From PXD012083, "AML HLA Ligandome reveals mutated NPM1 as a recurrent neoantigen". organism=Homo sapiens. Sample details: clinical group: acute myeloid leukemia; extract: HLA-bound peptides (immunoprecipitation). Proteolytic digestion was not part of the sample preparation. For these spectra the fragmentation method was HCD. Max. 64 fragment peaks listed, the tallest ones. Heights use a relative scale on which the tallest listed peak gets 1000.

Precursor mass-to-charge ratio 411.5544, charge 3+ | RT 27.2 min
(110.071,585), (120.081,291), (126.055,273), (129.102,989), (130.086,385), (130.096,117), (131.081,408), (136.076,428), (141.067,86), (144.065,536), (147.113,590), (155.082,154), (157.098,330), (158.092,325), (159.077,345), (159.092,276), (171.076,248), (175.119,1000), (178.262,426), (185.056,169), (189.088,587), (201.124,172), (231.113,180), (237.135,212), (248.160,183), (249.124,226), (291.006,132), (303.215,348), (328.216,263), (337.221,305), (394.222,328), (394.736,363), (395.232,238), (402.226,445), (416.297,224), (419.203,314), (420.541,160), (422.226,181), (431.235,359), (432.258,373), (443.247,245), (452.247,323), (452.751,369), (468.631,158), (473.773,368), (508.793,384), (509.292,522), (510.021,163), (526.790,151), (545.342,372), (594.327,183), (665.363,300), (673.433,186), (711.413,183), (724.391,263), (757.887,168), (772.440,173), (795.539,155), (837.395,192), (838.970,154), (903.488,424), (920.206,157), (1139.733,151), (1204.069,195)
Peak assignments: 129.102 y1-H2O | 130.086 y1-NH3 | 147.113 y1 | 189.088 a2 | 303.215 y2 | 328.216 y5-H2O^2 | 337.221 y5^2 | 394.736 y6^2 | 416.297 y3 | 443.247 y7-H2O^2 | 452.247 y7^2 | 452.751 y7^2 iso1 | 508.793 y8^2 | 673.433 y5 | 903.488 y7
Proposed peptides:
#1 DTIDDEKLRK 0.98
Calculated monoisotopic mass: 1231.6408 Da | Precursor error: +0.4 ppm | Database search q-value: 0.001 | From protein: Polyadenylate-binding protein 4 (PABPC4, Q13310)